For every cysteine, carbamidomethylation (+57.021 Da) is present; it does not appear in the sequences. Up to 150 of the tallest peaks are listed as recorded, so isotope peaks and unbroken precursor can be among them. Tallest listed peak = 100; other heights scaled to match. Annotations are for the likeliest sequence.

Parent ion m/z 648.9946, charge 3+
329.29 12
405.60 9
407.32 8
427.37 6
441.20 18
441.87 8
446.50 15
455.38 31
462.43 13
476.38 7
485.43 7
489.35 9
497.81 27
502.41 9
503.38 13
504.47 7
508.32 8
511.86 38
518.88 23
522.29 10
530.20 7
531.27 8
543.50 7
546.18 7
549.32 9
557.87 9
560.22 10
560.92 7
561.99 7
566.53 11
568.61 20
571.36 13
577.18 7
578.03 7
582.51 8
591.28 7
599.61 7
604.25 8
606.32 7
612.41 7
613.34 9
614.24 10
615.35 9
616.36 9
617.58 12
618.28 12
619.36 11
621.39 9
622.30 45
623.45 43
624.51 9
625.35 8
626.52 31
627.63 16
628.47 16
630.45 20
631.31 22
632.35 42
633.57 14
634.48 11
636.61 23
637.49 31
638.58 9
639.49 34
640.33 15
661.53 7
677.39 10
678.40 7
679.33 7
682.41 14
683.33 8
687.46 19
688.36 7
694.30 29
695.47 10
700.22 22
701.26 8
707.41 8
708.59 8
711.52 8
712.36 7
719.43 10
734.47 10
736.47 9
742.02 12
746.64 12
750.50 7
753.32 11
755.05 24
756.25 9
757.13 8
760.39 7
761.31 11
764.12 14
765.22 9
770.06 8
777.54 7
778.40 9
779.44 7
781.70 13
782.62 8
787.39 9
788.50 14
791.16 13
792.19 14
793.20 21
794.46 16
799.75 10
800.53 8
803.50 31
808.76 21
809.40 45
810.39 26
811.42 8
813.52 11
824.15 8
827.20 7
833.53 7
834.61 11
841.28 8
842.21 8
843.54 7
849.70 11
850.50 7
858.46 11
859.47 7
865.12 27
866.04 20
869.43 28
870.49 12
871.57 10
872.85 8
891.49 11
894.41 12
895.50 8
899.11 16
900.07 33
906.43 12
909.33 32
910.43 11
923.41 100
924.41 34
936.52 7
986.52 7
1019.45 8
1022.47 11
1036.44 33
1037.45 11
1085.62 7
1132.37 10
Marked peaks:
407.32 → y3 +FIK
508.32 → y4 +T
694.30 → y6 +AD
809.40 → y7 +D
923.41 → y8 +N
462.43 → y8^2
1036.44 → y9 +L
518.88 → y9^2
632.35 → y11^2 +QV
909.33 → b7
455.38 → b7^2
1022.47 → b8 +L
511.86 → b8^2
626.52 → b10^2 +ND
719.43 → b12^2 +AD
843.54 → b14^2 +TF
900.07 → b15^2 +I
606.32 → y5-NH3
770.06 → y13^2 or b13^2
695.47 → y6 13C
910.43 → b7 13C
924.41 → y8 13C
1037.45 → y9 13C
Proposed sequence: YKDFQQVLNDADTFIK
Estimated confidence: very strong, 99%
Mods: none
Elemental formula: C89H133N21O28
Neutral mass: 1943.962 Da
Order taken from the database: Y1-Q5, Q6-V7, A11-D12

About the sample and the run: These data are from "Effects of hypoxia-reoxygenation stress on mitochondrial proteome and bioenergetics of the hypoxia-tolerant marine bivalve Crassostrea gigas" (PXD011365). The sample analysed here came from Magallana gigas. Sample details: material: gill mitochondria; extract: phosphoprotein-enriched mitochondrial proteins. The digest was prepared with trypsin. Low-resolution MS/MS; allow 0.5 m/z on fragment masses.